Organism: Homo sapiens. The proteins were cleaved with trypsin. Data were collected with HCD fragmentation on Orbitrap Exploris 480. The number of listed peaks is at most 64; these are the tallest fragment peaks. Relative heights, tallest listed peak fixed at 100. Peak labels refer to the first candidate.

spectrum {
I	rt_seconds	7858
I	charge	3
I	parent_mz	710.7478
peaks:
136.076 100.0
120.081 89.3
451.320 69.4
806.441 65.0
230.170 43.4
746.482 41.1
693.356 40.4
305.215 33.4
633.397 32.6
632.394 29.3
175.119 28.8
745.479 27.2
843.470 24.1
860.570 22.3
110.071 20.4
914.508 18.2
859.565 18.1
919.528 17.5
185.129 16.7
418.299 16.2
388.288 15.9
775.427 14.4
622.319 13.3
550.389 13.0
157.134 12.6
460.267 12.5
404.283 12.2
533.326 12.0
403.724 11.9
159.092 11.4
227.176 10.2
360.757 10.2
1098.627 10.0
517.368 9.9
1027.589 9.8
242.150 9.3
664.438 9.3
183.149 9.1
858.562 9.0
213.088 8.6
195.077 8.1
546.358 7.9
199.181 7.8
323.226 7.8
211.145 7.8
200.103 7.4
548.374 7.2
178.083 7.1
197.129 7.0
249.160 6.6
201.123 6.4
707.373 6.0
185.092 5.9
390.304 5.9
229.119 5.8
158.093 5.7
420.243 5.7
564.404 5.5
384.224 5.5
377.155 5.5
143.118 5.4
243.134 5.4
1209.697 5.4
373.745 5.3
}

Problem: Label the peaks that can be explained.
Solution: 175.12: y1+ +R, 843.47: y8+, 914.51: y9+ +A, 1027.59: y10+ +I, 1098.63: y11+ +A, 622.32: b3+ +[+304.2071]-MAD, 693.36: b4+ +A, 806.44: b5+ +I, 919.53: b6+ +I, 158.09: y1-NH3+, 242.15: int IAG, 305.22: cleaved tag

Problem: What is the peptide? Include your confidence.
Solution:
- [+304.2071]-MADAIILAIAGGQELLAR - very strong, 99%

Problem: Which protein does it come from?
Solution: Protein transport protein Sec31A (SEC31A, O94979), residues 595 to 612.

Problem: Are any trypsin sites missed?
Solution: No, none.

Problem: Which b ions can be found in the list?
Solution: b3, b4, b5 and b6.